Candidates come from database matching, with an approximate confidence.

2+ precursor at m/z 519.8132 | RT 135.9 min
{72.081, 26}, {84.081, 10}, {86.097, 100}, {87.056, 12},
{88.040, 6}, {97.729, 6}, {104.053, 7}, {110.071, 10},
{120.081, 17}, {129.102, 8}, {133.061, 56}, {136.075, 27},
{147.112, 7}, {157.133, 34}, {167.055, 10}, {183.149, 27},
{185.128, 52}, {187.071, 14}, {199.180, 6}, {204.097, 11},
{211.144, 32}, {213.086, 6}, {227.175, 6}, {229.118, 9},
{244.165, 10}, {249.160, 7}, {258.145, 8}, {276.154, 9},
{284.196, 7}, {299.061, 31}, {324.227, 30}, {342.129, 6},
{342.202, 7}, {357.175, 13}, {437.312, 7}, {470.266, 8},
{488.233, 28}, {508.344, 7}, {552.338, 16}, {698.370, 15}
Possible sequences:
1. AIVPILLDAN	45%
2. none of these	55%
Observed mass: 1037.612 Da
Peak annotations:
* 72.081 = immonium V
* 86.097 = immonium L/I
* 87.056 = immonium N
* 88.040 = immonium D
* 133.061 = y1
* 157.133 = a2
* 183.149 = int. PI-28
* 185.128 = b2
* 187.071 = y2-17
* 199.180 = int. IL-28
* 204.097 = y2
* 211.144 = int. PI
* 227.175 = int. IL
* 229.118 = int. LD
* 284.196 = b3
* 324.227 = int. PIL
* 342.202 = int. LLD
* 437.312 = int. PILL
* 552.338 = int. PILLD

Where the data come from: The sample was sourced from Mus musculus. Sample conditions: material: whole brain; genotype: wild type (Grb2 fl/fl control). Proteolysis: trypsin. Mass spectrometer Q Exactive Plus, fragmentation HCD.